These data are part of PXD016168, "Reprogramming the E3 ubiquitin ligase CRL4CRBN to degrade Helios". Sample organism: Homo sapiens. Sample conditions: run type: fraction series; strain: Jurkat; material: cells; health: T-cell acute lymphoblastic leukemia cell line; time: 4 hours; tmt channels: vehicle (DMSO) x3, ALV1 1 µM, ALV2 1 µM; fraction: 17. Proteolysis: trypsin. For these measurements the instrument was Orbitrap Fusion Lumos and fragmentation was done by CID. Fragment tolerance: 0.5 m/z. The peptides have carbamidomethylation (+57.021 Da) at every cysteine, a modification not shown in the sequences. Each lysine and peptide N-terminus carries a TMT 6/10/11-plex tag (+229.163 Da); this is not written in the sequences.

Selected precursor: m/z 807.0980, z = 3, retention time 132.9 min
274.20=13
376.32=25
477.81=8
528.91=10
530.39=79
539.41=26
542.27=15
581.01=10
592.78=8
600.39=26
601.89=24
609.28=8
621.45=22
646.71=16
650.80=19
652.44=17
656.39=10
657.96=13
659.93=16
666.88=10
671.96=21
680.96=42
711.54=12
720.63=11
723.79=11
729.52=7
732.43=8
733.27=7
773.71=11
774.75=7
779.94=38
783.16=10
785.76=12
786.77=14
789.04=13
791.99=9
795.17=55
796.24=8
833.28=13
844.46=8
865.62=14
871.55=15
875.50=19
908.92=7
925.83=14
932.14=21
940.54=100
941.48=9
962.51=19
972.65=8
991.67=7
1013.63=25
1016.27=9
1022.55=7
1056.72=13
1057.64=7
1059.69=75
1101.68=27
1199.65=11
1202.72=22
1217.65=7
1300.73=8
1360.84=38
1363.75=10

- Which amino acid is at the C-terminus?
  K, that is, lysine.

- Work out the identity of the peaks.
  y1 (376.32); y2 (539.41); y3 (652.44); y5 (962.51); y6 (1059.69); y6++ (530.39); y7++ (581.01); y8 (1217.65); y8++ (609.28); y9++ (659.93); b4 (656.39); b6 (871.55); b7 (972.65); b8 (1101.68); b9 (1202.72); b9++ (601.89); b11 (1360.84); b11++ (680.96); b12++ (729.52); b15++ (940.54); b16++ (1022.55); y8-H2O (1199.65); y8-H2O++ (600.39); y9-H2O (1300.73); b9-H2O++ (592.78); b10-H2O++ (621.45); b11-H2O++ (671.96); b12-H2O++ (720.63); b14-H2O++ (875.50); b15-H2O++ (932.14); b16-H2O++ (1013.63)

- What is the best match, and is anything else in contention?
  AIIESQTETGTPYM(ox)LYK
How sure: 0.99
Competing matches: none in contention

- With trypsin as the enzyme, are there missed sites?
  No, none.